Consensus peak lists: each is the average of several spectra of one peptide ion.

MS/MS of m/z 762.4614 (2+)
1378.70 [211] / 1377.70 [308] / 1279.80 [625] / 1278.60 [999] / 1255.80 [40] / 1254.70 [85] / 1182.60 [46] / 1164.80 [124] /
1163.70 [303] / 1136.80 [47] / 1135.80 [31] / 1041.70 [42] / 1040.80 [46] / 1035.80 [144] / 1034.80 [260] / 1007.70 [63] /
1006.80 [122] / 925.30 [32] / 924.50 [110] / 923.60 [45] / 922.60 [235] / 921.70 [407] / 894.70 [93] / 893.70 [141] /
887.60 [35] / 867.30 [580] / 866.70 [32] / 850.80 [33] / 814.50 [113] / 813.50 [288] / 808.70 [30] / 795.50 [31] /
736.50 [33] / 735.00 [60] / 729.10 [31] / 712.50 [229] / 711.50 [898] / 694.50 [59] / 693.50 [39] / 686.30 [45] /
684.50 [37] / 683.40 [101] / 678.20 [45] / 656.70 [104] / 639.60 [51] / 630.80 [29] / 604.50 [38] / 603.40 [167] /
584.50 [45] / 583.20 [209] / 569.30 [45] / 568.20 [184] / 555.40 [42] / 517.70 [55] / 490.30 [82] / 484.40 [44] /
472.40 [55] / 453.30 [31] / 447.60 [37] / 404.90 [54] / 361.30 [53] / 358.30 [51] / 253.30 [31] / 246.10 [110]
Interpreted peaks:
| m/z | ion |
|---|---|
| 1278.60 | b11 |
| 711.50 | b6 |
| 921.70 | b8 |
| 1377.70 | b12 |
| 1163.70 | b10 |
| 813.50 | y7 |
| 1034.80 | b9 |
| 922.60 | b8 iso1 |
| 712.50 | b6 iso1 |
| 1378.70 | b12 iso1 |
| 583.20 | b5 |
| 603.40 | y5 |
| 1035.80 | b9 iso1 |
| 1164.80 | b10 iso1 |
| 814.50 | y7 iso1 |
| 246.10 | y2 |
| 924.50 | y8-NH3 |
| 683.40 | a6 |
| 1254.70 | y11 |
| 490.30 | y4 |
| 694.50 | b6-NH3 |
| 361.30 | y3 |
| 1136.80 | y10-NH3 |
| 1040.80 | y9 |
| 484.40 | b4 |
| 555.40 | a5 |
| 1255.80 | y11 iso1 |
| 693.50 | b6-H2O |
| 604.50 | y5 iso1 |
| 795.50 | y7-H2O |
| 253.30 | b2-NH3 |
| 808.70 | b7 |
Proposed peptide: IRTIVQPIIEDVK
ID confidence: secure, 99%
Modified residues: none
Calculated monoisotopic mass: 1522.9083 Da
Matched intensity: 67%
Cleavages seen: 10 of 12
Protein: Histidinol dehydrogenase (his2, Q9P777)
Species: Schizosaccharomyces pombe

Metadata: Derived from Schizosaccharomyces pombe. Fragmentation mode: CID. Fragment masses are of low resolution, good to about 0.5 m/z.